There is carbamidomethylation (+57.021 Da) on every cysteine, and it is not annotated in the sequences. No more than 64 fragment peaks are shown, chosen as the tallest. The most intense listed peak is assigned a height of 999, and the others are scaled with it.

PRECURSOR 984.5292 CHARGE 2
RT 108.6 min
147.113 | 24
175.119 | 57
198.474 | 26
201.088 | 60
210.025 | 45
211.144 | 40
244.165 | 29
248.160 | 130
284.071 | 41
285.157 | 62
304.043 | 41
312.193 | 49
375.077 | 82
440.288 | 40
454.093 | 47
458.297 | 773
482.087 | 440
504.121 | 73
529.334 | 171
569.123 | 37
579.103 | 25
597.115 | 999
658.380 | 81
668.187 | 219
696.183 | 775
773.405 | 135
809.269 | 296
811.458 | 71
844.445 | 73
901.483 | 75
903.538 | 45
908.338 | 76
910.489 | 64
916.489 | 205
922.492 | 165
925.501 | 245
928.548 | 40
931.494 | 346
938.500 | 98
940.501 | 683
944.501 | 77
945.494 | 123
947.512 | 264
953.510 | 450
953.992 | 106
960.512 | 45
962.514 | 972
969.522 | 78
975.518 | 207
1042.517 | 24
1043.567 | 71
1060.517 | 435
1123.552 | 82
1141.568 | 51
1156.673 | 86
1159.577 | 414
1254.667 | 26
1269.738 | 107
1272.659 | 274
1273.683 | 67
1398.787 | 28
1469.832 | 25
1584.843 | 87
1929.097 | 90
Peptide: VGQVDAELLDAELVDLLR (0.55); something unlisted (0.45)
Neutral mass: 1967.044 Da
Identified fragments:
147.113 | 24 "none"
175.119 | 57 "y1"
198.474 | 26 "none"
201.088 | 60 "none"
210.025 | 45 "none"
211.144 | 40 "none"
244.165 | 29 "none"
248.160 | 130 "none"
284.071 | 41 "none"
285.157 | 62 "b3"
304.043 | 41 "none"
312.193 | 49 "none"
375.077 | 82 "none"
440.288 | 40 "none"
454.093 | 47 "none"
458.297 | 773 "none"
482.087 | 440 "none"
504.121 | 73 "none"
529.334 | 171 "none"
569.123 | 37 "none"
579.103 | 25 "none"
597.115 | 999 "none"
658.380 | 81 "none"
668.187 | 219 "none"
696.183 | 775 "none"
773.405 | 135 "none"
809.269 | 296 "none"
811.458 | 71 "none"
844.445 | 73 "none"
901.483 | 75 "none"
903.538 | 45 "none"
908.338 | 76 "none"
910.489 | 64 "none"
916.489 | 205 "none"
922.492 | 165 "none"
925.501 | 245 "b9"
928.548 | 40 "y8"
931.494 | 346 "none"
938.500 | 98 "none"
940.501 | 683 "none"
944.501 | 77 "none"
945.494 | 123 "none"
947.512 | 264 "none"
953.510 | 450 "none"
953.992 | 106 "none"
960.512 | 45 "none"
962.514 | 972 "none"
969.522 | 78 "none"
975.518 | 207 "precursor-H2O++"
1042.517 | 24 "none"
1043.567 | 71 "y9"
1060.517 | 435 "none"
1123.552 | 82 "none"
1141.568 | 51 "none"
1156.673 | 86 "y10"
1159.577 | 414 "none"
1254.667 | 26 "none"
1269.738 | 107 "y11"
1272.659 | 274 "none"
1273.683 | 67 "none"
1398.787 | 28 "y12"
1469.832 | 25 "y13"
1584.843 | 87 "y14"
1929.097 | 90 "none"

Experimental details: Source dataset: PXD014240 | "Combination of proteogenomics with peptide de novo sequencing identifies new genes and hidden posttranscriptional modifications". The sample material stems from Sordaria macrospora. Experimental condition: strain: R19027 (wild type); genotype: wild type; genome: PRJNA391581; material: mycelium; time: 7 days; medium: BMM liquid medium; method: trypsin digestion, pH 8. Digested with trypsin.